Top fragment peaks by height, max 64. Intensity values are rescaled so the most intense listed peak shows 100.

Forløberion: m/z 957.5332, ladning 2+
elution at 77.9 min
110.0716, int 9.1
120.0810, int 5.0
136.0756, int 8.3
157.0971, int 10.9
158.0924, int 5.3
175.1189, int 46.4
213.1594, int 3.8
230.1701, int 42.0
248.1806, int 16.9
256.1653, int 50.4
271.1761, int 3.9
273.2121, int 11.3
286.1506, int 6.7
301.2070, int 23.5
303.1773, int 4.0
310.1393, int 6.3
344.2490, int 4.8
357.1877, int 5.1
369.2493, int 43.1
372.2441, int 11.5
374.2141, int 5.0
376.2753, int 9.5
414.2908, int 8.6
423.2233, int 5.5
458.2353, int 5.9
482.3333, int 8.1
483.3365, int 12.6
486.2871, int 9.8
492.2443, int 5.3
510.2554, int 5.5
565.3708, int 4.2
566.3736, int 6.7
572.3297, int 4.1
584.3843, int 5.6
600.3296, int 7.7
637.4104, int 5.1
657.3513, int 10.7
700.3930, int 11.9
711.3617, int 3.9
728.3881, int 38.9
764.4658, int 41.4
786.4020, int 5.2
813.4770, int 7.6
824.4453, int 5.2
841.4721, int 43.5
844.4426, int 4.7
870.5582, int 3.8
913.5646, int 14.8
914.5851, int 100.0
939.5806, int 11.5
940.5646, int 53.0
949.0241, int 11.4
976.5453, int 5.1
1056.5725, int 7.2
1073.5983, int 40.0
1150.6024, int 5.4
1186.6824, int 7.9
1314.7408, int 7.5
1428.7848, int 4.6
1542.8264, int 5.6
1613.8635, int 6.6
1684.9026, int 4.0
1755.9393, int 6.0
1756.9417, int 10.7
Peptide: (+229.16)-AANNGALPPDLSYIIR - 0.99
Mods: a TMT 6/10/11-plex tag on the N-terminus | Precursor error: -2.9 ppm | Intensity explained: 50% | Cleavages seen: 10 of 15 | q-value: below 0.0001 | Organism: Equus caballus | Residues whose order the peaks leave open: P9-D10, L11-I15
Fragment ions: 175.1189 is y1 | 764.4658 is y6 | 976.5453 is y8 | 1073.5983 is y9 | 1186.6824 is y10 | 1314.7408 is y12 | 1428.7848 is y13 | 1542.8264 is y14 | 1613.8635 is y15 | 301.2070 is b1 | 372.2441 is b2 | 486.2871 is b3 | 600.3296 is b4 | 657.3513 is b5 | 728.3881 is b6 | 841.4721 is b7 | 1150.6024 is b10 | 158.0924 is y1-17 | 271.1761 is y2-17 | 1056.5725 is y9-17 | 711.3617 is b6-17 | 824.4453 is b7-17 | 273.2121 is a1 | 344.2490 is a2 | 700.3930 is a6 | 813.4770 is a7 | 949.0241 is parent-17(2+) | 310.1393 is PPD internal | 423.2233 is LPPD internal | 510.2554 is PPDLS internal | 136.0756 is imm. Y | 230.1701 is tag ion

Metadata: The sample comes from Equus caballus. Recorded for this sample: strain: Warmblood; material: gluteus medius muscle; mixed groups: myofibrillar myopathy and control horses in one TMT10 set; extract: RIPA buffer protein extract, tryptic peptides. Proteins were digested with trypsin. Instrument: Q Exactive HF.